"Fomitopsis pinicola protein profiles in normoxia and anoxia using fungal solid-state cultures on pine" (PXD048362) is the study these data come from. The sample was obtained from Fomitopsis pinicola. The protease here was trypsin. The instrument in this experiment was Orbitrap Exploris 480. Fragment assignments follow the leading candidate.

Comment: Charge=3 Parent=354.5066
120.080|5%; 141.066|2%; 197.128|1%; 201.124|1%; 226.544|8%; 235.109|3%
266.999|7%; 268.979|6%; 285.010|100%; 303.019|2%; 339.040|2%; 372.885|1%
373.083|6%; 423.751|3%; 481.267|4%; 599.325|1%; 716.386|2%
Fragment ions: 120.080 imm F, 599.325 y5
What it could be:
1. ADFEAPHFK 60%
2. another sequence or form 40%